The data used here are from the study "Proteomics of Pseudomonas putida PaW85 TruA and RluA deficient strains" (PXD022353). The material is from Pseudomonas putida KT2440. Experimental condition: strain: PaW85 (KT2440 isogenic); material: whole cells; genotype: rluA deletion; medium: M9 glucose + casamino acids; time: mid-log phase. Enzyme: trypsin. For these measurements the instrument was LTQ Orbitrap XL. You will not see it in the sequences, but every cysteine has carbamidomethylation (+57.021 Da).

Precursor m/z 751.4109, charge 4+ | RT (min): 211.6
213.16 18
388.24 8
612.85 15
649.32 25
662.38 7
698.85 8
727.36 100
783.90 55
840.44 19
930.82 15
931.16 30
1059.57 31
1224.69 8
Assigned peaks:
388.24 y3
649.32 y12++
698.85 y13++
727.36 y14++
783.90 y15++
840.44 y16++
1059.57 y20++
930.82 y27+++
213.16 b2
1224.69 b12
612.85 b12++
662.38 b13++
931.16 y27+++ iso1
Rank 1: VIEASSGKLPLEVLLGVGAESEAHIDGRR, 90%
Modifications: none | Monoisotopic mass: 3001.6196 Da | Error: -1.7 ppm | Bond coverage: 9 of 28 | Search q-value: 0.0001 | Protein: Protein CobW (cobW, Q88H57) | Residues: 214-242 | Observed mass: 3001.614 Da | Residues the ladder does not order: V1-I2, E3-L9, P10-E12, G18-D26, G27-R29